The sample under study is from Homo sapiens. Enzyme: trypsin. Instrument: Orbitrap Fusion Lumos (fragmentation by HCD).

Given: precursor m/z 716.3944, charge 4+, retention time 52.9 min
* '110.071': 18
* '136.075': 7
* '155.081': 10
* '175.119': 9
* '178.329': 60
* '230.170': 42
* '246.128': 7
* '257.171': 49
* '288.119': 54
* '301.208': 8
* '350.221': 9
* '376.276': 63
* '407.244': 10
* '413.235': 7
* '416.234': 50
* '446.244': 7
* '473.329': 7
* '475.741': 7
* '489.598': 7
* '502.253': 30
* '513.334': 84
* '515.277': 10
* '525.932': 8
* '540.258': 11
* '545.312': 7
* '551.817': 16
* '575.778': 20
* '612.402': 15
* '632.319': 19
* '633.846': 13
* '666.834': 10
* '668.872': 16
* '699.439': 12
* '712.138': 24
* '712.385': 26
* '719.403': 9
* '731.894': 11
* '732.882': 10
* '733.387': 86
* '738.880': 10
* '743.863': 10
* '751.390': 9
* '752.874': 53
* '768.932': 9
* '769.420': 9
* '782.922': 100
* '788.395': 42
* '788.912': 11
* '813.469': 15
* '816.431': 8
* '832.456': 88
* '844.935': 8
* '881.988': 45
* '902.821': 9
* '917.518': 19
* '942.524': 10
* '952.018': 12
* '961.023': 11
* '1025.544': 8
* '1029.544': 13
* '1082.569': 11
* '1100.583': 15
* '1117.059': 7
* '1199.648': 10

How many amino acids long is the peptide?
Residues: 21.

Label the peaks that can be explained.
782.922 (b(11)^2), 832.456 (b(12)^2), 733.387 (b(10)^2), 513.334 (y(2)), 376.276 (y(1)), 288.119 (int. ASE), 416.234 (b(2)), 257.171 (y(2)^2), 881.988 (b(13)^2), 230.170 (cleaved tag), 712.385 (precursor-NH3^4+i), 712.138 (precursor-NH3^4), 917.518 (b(14)^2), 110.071 (imm(H)), 668.872 (b(9)^2), 551.817 (b(7)^2), 1100.583 (y(8)), 813.469 (y(5)), 612.402 (y(3)), 1029.544 (y(7)), 952.018 (b(15)-H2O^2), 699.439 (y(4)), 1082.569 (b(17)^2), 961.023 (b(15)^2), 515.277 (y(7)^2), 942.524 (y(6)), 407.244 (y(5)^2), 1199.648 (y(9)), 350.221 (y(4)^2), 1025.544 (b(16)^2), 301.208 (b(1)), 136.075 (imm(Y))

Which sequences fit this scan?
[+229.1629]-AN[+0.9840]GQSK[+229.1629]GYAEVVVASENSVHK[+229.1629] (prob. 0.99)

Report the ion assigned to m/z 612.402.
m/z: 612.402 | Ion: y(3) | Description: the last 3 residues (VHK), charge 1+

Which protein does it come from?
Cleavage and polyadenylation specificity factor subunit 7 (CPSF7, Q8N684), residues 120 to 140.

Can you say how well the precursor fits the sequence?
Calculated m/z: 716.3946; error: -0.2 ppm.

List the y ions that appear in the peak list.
y1, y2, y3, y4, y5, y6, y7, y8 and y9.